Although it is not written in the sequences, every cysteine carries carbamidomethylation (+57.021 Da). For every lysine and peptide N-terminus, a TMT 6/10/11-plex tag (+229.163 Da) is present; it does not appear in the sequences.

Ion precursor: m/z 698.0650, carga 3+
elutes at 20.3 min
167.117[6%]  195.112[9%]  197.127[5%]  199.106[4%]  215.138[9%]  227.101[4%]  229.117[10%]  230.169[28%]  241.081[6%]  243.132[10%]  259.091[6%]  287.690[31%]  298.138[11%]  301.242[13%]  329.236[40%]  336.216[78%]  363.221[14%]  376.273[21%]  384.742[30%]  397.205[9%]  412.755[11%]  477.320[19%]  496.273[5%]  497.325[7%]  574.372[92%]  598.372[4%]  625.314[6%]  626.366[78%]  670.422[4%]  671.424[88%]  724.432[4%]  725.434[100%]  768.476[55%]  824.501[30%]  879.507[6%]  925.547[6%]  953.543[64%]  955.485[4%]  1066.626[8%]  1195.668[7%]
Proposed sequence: VPAEVVEIEEPPPTK
Probability: 0.99
Modified residues: only the fixed ones
Molecular formula: C90[13C]8H160N18[15N]2O29
Theoretical neutral mass: 2091.1869 Da
Mass error: -6.6 ppm
Explained intensity: 96%
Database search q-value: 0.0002
Observed mass: 2091.173 Da
Marked peaks:
| m/z | ion |
|---|---|
| 376.273 | y1 +K |
| 477.320 | y2 +T |
| 574.372 | y3 +P |
| 287.690 | y3^2+ |
| 671.424 | y4 +P |
| 336.216 | y4^2+ |
| 768.476 | y5 +P |
| 384.742 | y5^2+ |
| 329.236 | b1 +V |
| 497.325 | b3 +PA |
| 626.366 | b4 +E |
| 725.434 | b5 +V |
| 824.501 | b6 +V |
| 953.543 | b7 +E |
| 1066.626 | b8 +I |
| 1195.668 | b9 +E |
| 879.507 | y6-H2O |
| 301.242 | a1 |
| 598.372 | a4 |
| 925.547 | a7 |
| 167.117 | int(PP-CO) |
| 195.112 | int(PP) |
| 199.106 | int(PT) |
| 215.138 | int(EI-CO) |
| 227.101 | int(EP) |
| 229.117 | int(EV) |
| 241.081 | int(EE-H2O) |
| 243.132 | int(EI) |
| 259.091 | int(EE) |
| 298.138 | int(PAE) |
| 397.205 | int(PAEV) |
| 496.273 | int(PAEVV) |
| 625.314 | int(PAEVVE) |
| 230.169 | tag ion |

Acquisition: The digesting enzyme was trypsin. Peptide fragmentation: HCD.